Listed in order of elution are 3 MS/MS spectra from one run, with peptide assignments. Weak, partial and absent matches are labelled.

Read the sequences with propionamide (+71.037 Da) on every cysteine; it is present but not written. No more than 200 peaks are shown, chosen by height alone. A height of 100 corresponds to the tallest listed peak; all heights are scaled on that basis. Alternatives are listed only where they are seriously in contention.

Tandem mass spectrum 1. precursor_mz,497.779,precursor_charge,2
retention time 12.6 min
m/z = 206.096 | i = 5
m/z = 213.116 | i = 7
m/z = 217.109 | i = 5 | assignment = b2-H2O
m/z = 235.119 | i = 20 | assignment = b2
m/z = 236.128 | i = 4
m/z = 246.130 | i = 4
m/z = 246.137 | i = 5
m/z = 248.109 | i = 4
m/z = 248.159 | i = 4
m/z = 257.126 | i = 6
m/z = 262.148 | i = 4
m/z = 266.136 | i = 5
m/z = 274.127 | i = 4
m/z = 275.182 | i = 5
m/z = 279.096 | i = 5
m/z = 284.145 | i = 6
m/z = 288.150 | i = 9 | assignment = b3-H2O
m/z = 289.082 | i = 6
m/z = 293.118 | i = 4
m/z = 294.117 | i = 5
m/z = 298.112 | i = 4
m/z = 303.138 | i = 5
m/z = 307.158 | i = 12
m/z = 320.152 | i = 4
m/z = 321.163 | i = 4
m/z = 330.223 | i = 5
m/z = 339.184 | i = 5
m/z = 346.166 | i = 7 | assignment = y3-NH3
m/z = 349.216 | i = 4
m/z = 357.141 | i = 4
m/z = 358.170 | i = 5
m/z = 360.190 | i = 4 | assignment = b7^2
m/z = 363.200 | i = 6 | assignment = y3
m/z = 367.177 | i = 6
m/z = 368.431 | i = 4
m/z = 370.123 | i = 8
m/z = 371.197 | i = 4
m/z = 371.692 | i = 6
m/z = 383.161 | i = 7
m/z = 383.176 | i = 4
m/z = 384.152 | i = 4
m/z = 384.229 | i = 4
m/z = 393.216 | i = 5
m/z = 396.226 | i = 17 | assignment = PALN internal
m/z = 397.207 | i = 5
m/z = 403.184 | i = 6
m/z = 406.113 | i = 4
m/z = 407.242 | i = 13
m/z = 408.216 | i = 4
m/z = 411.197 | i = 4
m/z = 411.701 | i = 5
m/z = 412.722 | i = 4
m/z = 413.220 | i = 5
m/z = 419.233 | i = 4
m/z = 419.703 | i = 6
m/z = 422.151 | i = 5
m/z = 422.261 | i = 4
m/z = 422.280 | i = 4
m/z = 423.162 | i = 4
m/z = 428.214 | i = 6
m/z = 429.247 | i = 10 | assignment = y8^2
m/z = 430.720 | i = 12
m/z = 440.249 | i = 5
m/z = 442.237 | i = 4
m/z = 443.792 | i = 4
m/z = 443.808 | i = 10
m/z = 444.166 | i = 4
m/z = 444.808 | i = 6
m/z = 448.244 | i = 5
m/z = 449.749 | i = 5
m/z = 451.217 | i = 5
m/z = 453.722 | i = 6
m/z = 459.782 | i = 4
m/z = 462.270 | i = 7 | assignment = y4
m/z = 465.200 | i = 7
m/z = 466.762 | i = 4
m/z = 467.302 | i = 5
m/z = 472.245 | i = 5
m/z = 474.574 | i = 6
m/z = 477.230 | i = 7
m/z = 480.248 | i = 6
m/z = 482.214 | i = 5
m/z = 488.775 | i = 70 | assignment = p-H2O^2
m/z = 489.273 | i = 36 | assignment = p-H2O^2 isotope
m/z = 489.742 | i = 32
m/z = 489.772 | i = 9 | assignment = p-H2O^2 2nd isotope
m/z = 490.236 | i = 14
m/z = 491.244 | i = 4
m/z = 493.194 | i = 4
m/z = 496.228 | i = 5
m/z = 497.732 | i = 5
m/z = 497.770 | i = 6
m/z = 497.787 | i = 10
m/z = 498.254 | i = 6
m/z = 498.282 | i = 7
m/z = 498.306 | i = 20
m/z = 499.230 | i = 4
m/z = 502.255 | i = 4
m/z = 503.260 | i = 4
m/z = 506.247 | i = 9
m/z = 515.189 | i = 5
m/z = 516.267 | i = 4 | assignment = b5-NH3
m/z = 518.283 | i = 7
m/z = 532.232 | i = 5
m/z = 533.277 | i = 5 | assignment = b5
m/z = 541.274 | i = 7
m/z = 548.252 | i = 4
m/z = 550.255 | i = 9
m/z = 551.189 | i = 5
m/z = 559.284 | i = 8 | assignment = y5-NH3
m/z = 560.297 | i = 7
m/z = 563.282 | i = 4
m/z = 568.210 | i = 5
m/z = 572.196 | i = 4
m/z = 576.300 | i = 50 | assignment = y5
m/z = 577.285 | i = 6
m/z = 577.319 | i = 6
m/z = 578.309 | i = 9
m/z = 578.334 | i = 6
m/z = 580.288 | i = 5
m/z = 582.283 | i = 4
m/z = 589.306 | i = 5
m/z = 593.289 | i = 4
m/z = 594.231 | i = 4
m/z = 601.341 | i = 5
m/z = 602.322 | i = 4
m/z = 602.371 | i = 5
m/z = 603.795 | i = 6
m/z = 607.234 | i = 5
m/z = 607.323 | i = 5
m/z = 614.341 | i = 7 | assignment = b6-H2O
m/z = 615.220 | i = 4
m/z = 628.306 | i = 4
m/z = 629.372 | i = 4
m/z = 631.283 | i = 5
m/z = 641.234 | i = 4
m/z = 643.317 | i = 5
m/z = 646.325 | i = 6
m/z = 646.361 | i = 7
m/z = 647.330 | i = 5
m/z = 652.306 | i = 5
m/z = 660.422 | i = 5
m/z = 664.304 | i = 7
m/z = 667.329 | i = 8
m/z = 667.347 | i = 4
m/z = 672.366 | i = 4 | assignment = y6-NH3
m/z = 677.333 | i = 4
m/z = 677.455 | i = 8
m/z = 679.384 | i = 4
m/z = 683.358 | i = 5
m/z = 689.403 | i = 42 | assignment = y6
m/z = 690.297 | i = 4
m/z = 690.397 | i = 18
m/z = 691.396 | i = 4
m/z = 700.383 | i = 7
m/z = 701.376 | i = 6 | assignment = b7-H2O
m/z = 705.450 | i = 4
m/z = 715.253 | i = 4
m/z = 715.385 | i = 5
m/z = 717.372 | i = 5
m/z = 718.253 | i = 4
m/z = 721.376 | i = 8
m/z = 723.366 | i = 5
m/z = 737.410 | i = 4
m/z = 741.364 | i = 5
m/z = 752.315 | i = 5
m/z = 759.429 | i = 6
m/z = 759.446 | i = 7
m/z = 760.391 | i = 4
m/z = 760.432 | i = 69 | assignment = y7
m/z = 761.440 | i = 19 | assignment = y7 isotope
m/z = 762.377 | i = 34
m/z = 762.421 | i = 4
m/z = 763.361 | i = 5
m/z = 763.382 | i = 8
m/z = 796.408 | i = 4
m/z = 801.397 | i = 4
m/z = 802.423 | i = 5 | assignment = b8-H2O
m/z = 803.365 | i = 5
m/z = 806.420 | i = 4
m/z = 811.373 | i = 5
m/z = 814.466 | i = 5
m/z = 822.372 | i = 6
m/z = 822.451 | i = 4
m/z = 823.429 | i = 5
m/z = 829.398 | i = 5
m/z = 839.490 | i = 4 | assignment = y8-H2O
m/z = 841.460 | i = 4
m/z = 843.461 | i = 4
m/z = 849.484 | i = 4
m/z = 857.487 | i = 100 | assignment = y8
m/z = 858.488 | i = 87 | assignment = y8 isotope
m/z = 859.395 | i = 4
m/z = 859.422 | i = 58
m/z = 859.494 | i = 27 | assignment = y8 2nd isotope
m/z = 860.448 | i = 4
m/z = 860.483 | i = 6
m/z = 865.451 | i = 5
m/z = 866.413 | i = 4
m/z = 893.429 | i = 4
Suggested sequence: HPALNVSTR, probability 0.99
Protein: Geranylgeranyl transferase type-1 subunit beta (PGGT1B, P53609)
Neutral mass: 993.543 Da
Order taken from the database: T8-R9

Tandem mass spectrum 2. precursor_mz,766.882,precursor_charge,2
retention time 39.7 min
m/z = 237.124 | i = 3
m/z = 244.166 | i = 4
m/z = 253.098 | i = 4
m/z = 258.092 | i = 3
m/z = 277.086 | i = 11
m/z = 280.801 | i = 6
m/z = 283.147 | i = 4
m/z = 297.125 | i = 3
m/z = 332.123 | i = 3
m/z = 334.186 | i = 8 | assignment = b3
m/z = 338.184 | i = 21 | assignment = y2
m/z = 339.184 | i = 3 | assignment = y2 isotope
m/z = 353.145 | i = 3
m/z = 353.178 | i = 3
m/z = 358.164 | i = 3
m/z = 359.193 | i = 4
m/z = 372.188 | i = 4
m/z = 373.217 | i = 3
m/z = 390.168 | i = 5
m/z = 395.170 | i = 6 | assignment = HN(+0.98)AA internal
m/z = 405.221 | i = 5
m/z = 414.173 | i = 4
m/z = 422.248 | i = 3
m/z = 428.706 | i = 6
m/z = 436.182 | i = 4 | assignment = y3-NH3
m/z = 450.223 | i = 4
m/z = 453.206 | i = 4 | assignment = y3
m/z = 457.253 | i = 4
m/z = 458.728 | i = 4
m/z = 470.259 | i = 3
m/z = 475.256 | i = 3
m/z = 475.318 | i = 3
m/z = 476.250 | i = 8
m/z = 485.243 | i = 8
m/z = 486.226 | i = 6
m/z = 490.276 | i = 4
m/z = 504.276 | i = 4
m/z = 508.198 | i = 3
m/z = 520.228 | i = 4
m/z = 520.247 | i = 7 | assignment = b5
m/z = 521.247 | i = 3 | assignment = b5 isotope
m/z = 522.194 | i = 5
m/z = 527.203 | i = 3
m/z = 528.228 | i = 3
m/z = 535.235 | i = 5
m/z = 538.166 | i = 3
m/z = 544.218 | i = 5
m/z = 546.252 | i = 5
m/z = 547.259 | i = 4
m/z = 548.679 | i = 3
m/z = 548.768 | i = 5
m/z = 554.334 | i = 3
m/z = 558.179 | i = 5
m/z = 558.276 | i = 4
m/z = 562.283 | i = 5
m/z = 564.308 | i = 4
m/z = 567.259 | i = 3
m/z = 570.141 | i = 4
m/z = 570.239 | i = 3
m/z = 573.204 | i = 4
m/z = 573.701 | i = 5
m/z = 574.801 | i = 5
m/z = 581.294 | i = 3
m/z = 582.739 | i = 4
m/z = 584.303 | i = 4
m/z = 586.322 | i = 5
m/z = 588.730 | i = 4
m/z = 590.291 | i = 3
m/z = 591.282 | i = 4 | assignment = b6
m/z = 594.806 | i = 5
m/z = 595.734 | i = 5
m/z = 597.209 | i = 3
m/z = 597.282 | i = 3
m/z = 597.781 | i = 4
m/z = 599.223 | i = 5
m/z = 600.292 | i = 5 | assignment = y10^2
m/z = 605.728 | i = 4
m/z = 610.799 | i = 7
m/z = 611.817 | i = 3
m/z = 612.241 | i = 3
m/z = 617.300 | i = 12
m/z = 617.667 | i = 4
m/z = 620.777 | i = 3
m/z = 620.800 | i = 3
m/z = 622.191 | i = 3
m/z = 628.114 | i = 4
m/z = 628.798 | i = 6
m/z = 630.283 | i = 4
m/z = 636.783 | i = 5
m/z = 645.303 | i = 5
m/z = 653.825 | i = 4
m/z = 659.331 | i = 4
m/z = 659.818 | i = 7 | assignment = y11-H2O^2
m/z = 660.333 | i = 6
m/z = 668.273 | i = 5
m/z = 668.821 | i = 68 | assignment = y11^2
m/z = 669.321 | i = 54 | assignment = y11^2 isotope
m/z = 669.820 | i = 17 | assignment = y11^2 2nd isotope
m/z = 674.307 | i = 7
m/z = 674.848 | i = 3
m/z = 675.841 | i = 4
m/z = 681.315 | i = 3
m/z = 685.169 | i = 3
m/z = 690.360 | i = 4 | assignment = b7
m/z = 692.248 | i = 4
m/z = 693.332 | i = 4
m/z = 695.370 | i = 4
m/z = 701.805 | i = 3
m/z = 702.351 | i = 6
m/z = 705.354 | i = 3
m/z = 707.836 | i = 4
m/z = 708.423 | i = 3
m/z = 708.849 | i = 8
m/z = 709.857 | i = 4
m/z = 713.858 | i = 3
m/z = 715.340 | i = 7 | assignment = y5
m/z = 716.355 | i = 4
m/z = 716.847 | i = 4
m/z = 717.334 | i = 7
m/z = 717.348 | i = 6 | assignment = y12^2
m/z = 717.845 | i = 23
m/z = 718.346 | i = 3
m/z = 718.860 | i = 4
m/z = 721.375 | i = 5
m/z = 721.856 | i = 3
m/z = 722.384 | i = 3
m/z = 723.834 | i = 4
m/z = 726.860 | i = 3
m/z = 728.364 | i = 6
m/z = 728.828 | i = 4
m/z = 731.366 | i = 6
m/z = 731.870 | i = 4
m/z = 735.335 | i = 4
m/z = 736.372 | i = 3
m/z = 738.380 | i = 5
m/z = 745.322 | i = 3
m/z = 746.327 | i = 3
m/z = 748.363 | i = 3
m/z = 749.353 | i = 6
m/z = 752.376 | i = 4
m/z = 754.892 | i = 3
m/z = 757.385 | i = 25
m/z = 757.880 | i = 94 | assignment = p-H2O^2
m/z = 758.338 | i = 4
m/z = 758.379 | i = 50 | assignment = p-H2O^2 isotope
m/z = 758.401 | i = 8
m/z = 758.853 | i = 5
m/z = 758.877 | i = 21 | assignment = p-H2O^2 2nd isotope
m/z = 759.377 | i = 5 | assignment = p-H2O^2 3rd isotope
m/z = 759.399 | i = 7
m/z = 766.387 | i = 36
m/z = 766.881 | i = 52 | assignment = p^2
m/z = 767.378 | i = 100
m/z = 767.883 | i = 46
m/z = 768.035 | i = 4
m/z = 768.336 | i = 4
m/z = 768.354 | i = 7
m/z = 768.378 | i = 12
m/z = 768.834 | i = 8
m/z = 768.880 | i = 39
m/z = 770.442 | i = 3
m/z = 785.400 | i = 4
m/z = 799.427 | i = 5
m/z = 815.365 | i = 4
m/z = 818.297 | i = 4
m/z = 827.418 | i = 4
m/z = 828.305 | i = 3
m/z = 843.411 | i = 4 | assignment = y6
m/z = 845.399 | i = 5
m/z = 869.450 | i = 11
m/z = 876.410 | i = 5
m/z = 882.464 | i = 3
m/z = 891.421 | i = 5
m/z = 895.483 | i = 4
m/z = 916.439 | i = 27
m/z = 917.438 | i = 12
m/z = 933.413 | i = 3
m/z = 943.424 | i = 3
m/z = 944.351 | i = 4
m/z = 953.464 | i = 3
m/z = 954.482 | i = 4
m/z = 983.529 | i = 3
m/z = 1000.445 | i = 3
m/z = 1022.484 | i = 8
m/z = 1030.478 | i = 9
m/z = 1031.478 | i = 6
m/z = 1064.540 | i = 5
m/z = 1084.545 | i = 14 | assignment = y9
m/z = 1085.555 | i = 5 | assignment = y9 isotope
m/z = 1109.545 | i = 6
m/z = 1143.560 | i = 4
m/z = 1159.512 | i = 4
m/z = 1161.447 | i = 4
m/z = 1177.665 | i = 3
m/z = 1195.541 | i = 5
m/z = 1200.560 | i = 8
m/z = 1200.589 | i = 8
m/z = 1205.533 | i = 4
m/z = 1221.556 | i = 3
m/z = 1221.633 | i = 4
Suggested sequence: VPHN(+0.98)AAVQVYDYR, probability 0.99
Protein: Major vault protein (MVP, Q14764)
Neutral mass: 1531.749 Da
Order taken from the database: V9-Y10, Y12-R13

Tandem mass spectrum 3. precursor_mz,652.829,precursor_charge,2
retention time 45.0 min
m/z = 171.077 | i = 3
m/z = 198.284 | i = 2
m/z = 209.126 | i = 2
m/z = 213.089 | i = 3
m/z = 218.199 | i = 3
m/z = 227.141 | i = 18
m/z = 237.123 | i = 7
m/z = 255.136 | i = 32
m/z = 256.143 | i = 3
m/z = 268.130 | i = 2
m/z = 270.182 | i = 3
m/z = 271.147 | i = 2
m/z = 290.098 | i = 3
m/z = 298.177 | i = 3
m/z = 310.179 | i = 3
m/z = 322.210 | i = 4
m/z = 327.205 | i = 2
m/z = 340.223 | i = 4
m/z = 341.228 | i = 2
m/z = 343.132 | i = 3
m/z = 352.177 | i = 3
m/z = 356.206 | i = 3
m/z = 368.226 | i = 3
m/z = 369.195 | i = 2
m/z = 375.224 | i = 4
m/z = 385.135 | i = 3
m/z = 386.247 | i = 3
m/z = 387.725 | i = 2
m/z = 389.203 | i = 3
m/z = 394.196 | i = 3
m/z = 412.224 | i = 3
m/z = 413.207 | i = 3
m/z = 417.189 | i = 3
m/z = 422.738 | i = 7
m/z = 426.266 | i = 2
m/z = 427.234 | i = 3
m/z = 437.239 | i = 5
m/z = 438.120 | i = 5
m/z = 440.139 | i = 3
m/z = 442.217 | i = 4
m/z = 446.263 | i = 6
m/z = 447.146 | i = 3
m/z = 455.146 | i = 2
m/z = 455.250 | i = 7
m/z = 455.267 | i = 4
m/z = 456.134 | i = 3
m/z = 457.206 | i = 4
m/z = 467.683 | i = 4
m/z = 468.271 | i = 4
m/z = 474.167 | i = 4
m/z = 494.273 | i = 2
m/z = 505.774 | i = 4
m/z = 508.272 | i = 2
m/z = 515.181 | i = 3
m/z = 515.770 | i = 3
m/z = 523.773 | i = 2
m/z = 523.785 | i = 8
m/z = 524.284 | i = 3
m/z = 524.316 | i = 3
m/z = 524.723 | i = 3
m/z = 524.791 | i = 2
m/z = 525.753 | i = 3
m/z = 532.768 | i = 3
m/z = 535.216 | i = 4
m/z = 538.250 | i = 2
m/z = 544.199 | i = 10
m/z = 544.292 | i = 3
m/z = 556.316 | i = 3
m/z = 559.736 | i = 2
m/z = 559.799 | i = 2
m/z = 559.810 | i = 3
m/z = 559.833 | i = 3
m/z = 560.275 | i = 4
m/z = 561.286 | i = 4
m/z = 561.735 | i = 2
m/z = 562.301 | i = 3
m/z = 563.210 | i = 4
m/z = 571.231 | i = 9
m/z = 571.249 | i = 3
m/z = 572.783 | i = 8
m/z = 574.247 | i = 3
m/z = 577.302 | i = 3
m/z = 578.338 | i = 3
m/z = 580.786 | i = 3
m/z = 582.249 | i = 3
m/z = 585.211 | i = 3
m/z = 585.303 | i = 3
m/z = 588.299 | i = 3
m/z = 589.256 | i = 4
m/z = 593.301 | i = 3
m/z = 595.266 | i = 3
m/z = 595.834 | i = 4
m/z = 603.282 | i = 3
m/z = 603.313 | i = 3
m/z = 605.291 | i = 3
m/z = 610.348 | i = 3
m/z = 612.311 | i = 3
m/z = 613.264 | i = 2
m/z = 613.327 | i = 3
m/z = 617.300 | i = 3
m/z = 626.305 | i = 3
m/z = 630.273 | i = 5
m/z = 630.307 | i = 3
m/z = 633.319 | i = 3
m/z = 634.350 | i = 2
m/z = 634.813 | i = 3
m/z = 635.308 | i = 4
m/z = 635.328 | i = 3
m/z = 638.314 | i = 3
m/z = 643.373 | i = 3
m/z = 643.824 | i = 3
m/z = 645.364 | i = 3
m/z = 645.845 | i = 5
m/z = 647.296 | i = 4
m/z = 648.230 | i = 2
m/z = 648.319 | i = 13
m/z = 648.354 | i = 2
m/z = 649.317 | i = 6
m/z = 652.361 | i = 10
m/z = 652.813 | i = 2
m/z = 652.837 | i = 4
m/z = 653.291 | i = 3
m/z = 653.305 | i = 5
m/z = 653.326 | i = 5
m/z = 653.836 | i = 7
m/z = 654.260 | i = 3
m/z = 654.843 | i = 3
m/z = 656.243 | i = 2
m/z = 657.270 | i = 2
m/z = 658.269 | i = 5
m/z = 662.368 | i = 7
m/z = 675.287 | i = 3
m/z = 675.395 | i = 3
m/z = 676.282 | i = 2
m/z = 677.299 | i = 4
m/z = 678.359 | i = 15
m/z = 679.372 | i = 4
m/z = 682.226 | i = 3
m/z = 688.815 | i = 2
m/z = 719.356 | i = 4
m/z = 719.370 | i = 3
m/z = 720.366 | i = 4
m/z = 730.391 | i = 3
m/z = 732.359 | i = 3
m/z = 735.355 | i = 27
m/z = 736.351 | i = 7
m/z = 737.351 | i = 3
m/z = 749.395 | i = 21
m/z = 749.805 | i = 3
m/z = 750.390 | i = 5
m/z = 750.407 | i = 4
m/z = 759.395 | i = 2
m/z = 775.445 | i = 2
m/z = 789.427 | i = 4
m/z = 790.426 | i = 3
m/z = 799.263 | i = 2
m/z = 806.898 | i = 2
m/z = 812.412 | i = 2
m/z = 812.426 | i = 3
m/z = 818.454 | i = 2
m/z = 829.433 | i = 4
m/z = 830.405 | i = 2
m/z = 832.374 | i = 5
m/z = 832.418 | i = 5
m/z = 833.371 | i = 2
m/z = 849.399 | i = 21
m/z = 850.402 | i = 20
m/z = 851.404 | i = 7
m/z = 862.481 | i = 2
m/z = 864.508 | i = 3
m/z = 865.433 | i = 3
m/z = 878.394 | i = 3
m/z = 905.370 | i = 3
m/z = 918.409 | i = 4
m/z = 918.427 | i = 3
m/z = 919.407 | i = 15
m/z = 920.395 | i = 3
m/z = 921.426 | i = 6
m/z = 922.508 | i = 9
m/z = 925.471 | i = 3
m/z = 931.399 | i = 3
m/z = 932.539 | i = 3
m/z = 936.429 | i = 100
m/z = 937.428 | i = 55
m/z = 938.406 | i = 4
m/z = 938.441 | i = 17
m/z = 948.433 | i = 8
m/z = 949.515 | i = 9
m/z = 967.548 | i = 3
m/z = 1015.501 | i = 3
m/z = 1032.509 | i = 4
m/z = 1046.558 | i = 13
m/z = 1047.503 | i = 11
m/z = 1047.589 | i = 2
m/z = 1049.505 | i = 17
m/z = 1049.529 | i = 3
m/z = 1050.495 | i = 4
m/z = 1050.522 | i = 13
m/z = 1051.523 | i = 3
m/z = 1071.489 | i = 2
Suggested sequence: unassigned
Neutral mass: 1303.643 Da

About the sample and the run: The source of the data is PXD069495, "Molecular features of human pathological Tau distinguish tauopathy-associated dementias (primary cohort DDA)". Origin (species): Homo sapiens. Experimental condition: material: cerebral cortex; clinical group: Alzheimer disease; extract: sarkosyl-insoluble fraction. Cleavage enzyme: trypsin. These spectra were measured on timsTOF Pro.